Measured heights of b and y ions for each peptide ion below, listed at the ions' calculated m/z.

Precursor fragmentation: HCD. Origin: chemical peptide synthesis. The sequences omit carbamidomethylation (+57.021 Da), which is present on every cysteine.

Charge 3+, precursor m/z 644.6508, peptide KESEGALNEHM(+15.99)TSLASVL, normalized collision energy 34
1095.506=4 b10
958.448=4 b9
851.391=15 b16 2+
829.405=6 b8
807.875=23 b15 2+
772.357=29 b14 2+
715.814=39 b13 2+
715.362=8 b7
672.298=15 b12 2+
621.775=11 b11 2+
602.278=13 b6
548.257=10 b10 2+
474.219=5 b4
389.239=2 y4
345.177=4 b3
258.145=9 b2
231.170=24 y2
173.092=2 b3 2+
132.102=100 y1

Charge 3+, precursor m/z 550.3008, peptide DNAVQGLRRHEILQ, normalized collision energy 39
795.447=3 y6
767.434=4 y13 2+
751.913=2 b13 2+
710.413=67 y12 2+
695.371=7 b12 2+
674.894=52 y11 2+
639.346=17 y5
638.829=24 b11 2+
625.360=69 y10 2+
574.308=6 b10 2+
561.331=29 y9 2+
532.820=1 y8 2+
505.778=2 b9 2+
502.287=3 y4
476.278=2 y7 2+
400.183=2 b4
301.114=28 b3
260.160=27 y2
230.077=100 b2
147.076=76 y1

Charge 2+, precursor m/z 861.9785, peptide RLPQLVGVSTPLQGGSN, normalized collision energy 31
863.546=63 b8
773.379=12 y8
764.478=45 b7
707.456=77 b6
672.331=100 y7
608.388=41 b5
495.304=15 b4
462.194=44 y5
432.277=24 b8 2+
334.136=23 y4
277.114=12 y3
270.192=41 b2
220.093=51 y2
133.061=98 y1

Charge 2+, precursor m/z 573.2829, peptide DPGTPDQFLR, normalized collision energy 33
933.479=16 y8
876.457=6 y7
775.410=100 y6
678.357=6 y5
563.330=20 y4
515.769=6 y9 2+
438.732=2 y7 2+
435.271=3 y3
388.208=16 y6 2+
371.156=23 b4
288.203=2 y2
270.108=20 b3
213.087=19 b2
175.119=8 y1

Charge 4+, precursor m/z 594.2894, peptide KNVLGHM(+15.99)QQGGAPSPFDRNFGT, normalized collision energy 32
1237.611=2 b12
1040.480=3 y9
953.448=22 y8
924.472=1 b8
856.395=18 y7
796.413=2 b7
733.357=1 b20 3+
711.351=16 b14 2+
709.326=22 y6
684.334=5 b19 3+
667.835=3 b13 2+
649.378=4 b6
619.309=100 b12 2+
594.299=12 y5
583.790=33 b11 2+
569.270=4 y10 2+
555.280=6 b10 2+
526.769=8 b9 2+
512.319=2 b5
477.227=46 y8 2+
462.740=4 b8 2+
455.298=4 b4
398.710=3 b7 2+
389.529=3 b11 3+
370.522=4 b10 3+
342.214=4 b3
325.193=4 b6 2+
243.145=2 b2
217.131=9 b6 3+
177.087=7 y2
120.066=18 y1